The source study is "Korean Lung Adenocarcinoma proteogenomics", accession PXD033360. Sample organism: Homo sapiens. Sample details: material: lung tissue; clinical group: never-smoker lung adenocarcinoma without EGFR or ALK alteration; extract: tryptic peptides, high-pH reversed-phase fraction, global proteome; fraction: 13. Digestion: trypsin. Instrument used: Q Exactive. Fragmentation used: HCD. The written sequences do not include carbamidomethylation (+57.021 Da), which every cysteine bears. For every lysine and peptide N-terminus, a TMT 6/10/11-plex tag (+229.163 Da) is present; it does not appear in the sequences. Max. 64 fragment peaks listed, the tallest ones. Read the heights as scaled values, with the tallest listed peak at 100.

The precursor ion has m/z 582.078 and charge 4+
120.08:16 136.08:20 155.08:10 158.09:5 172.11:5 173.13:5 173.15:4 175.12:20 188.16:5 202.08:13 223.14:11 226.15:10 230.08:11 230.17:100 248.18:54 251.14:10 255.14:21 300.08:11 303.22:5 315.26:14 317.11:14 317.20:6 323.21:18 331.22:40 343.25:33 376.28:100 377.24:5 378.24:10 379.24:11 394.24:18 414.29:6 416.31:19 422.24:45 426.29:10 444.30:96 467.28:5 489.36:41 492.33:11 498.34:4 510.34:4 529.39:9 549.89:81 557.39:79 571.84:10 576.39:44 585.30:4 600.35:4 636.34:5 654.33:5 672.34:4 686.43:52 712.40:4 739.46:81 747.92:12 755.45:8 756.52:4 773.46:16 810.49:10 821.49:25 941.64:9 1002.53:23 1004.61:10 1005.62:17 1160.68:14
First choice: TILESNDVPGM(ox)LAYSLK
Certainty: 85%
Runners-up: other, probability 15%
Mods: oxidation on M11
Monoisotopic mass: 2324.2703 Da
Explained intensity: 59%
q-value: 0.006
Species: Homo sapiens
Observed mass: 2324.283 Da
Stretches of unproven order: N6-D7, V8-L12
Peak annotations:
y1: 376.28
y2: 489.36
y3: 576.39
y4: 739.46
y5: 810.49
b1: 331.22
b2: 444.30
b3: 557.39
b4: 686.43
b5: 773.46
b7: 1002.53
y9-CH4SO: 1160.68
b2-H2O: 426.29
b5-H2O: 755.45
a1: 303.22
a2: 416.31
a3: 529.39
int PG: 155.08
int SN: 202.08
int ND: 230.08
int SND: 317.11
Y immonium: 136.08
tag ion: 230.17